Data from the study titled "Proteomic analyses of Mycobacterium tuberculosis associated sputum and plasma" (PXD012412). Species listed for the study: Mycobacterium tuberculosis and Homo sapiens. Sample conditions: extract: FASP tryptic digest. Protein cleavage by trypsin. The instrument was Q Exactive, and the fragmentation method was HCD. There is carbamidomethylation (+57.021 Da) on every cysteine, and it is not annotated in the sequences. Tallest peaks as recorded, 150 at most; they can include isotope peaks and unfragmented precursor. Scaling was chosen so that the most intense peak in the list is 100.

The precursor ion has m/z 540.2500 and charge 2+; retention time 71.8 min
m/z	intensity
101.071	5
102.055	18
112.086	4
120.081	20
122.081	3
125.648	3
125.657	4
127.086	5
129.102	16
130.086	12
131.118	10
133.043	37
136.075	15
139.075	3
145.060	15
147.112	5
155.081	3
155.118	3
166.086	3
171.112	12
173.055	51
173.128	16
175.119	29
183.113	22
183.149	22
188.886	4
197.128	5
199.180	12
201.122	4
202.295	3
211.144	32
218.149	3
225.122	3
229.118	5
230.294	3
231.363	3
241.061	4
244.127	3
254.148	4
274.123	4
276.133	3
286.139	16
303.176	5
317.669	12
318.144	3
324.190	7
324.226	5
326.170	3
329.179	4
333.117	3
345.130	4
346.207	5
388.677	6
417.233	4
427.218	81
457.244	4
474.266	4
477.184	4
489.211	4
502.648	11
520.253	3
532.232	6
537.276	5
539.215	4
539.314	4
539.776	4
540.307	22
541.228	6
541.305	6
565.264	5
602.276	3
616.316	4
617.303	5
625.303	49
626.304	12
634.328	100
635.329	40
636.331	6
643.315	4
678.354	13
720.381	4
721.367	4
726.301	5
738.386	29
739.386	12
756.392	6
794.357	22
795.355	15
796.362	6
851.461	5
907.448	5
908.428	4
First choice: [+43.0058]-EICRDTSR
Chance of being right: 0.75
Observed mass: 1078.485 Da
Fragment matches: immonium E = 102.055, immonium R-NH3 = 112.086, immonium C(cam) = 133.043, a1 = 145.060, b1 = 173.055, y1 = 175.119, b2 = 286.139, y5++ = 317.669, y6-H2O++ = 388.677, b4 = 602.276, y5-H2O = 616.316, y5-NH3 = 617.303, y5 = 634.328, y5 isotope = 635.329, y5 2nd isotope = 636.331, y6 = 794.357, y6 isotope = 795.355, y6 2nd isotope = 796.362, y7 = 907.448